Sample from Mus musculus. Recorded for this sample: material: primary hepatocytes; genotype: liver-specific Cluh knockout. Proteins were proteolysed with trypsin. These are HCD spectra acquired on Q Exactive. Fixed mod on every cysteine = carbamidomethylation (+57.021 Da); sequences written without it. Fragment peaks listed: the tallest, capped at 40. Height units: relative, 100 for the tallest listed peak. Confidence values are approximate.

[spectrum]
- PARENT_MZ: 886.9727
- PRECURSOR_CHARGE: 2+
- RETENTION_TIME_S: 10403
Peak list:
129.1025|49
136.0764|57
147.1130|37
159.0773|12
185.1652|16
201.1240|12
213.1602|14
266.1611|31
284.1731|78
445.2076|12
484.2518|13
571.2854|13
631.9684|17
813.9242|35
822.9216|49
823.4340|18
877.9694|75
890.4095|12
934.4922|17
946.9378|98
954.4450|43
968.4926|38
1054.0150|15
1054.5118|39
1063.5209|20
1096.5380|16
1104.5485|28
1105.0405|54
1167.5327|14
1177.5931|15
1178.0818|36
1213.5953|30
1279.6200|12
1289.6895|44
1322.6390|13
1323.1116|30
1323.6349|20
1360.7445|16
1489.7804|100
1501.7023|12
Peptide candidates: {"RAFVTMLDELLAEHK": "fairly confident, 90%"}
Modified residues: none
Precursor error: +1.0 ppm
Cleavages seen: 6 of 14
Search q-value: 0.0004
Protein's organism: Mus musculus
Neutral mass: 1771.931 Da
Ions assigned:
147.1130,y1
284.1731,y2
484.2518,y4
934.4922,b8
1063.5209,b9
1289.6895,b11
1360.7445,b12
1489.7804,b13
813.9242,b14++
129.1025,y1-H2O
266.1611,y2-H2O
877.9694,parent-H2O++